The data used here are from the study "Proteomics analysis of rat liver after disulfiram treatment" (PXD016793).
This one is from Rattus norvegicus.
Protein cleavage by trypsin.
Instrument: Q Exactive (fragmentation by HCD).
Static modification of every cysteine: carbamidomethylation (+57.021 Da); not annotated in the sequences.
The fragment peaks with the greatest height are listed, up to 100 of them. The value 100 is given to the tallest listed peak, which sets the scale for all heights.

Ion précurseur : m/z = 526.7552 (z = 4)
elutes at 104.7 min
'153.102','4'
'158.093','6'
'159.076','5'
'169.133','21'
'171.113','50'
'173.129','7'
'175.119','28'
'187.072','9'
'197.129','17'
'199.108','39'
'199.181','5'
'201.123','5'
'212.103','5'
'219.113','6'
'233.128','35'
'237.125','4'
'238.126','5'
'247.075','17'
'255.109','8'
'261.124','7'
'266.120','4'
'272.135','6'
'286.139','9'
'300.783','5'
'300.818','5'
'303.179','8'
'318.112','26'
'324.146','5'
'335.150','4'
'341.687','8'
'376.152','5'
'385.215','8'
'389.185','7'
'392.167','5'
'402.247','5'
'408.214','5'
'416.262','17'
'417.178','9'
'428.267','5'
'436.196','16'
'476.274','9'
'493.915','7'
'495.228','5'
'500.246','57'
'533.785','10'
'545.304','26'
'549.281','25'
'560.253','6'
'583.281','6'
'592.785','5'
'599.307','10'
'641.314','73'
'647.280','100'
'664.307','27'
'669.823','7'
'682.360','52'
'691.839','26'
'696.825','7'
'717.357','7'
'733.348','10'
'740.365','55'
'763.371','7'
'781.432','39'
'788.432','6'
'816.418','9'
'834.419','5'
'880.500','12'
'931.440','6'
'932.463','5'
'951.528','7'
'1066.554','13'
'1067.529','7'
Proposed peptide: DRLDM(+15.99)PYMDAVVHEIQR
ID confidence: 99%
Alternative assignments: none in contention
Modified residues: oxidation on M5; Matched intensity: 44%; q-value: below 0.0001; Observed mass: 2102.992 Da; Order taken from the database: D1-R2, P6-Y7
Fragment matches: 158.093 y1-NH3; 175.119 y1; 255.109 b2-NH3; 272.135 b2; 286.139 internal-DAV; 303.179 y2; 318.112 internal-MDA; 324.146 b5(2+); 341.687 y5(2+); 376.152 internal-LDM(+15.99); 385.215 b3; 416.262 y3; 417.178 internal-MDAV; 476.274 y8(2+); 500.246 b4; 533.785 y9(2+); 545.304 y4; 583.281 b5-CH4SO; 599.307 y10(2+); 647.280 b5; 682.360 y5; 781.432 y6; 880.500 y7; 951.528 y8; 1066.554 y9